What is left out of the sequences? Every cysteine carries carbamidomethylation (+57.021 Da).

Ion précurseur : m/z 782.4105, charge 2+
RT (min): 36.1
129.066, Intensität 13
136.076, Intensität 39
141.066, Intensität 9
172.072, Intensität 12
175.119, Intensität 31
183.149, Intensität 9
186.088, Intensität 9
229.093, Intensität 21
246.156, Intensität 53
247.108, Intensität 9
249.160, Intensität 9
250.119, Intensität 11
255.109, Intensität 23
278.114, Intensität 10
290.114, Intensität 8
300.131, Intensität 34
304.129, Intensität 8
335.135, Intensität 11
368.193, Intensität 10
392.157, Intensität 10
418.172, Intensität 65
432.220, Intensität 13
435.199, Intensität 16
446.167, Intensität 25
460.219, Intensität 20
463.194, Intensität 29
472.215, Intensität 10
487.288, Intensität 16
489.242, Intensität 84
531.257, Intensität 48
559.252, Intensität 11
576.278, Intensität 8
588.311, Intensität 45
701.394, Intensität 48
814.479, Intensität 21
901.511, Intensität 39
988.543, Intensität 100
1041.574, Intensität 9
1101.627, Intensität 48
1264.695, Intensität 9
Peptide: AGGNYLSSLLVGGEAR (confidence 99%)
Chemical formula: C67H110N20O23; Calculated monoisotopic mass: 1562.8053 Da; Error: +0.8 ppm; Intensity explained: 76%; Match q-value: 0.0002
Peak annotations: 129.066 = b2, 136.076 = imm Y, 172.072 = internal GN, 175.119 = y1, 186.088 = b3, 229.093 = internal GGN, 246.156 = y2, 250.119 = internal NY-CO, 278.114 = internal NY, 300.131 = b4, 335.135 = internal GNY, 392.157 = internal GGNY, 432.220 = y4, 435.199 = a5, 446.167 = b5-NH3, 463.194 = b5, 472.215 = y5-NH3, 489.242 = y5, 559.252 = b6-NH3, 576.278 = b6, 588.311 = y6, 701.394 = y7, 814.479 = y8, 901.511 = y9, 988.543 = y10, 1101.627 = y11, 1264.695 = y12

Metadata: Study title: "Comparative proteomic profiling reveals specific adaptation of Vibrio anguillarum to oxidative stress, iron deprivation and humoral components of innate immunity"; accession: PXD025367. The sample is from Vibrio anguillarum. Digestion protease: trypsin. Tandem mass spectra were obtained on Q Exactive by means of HCD fragmentation.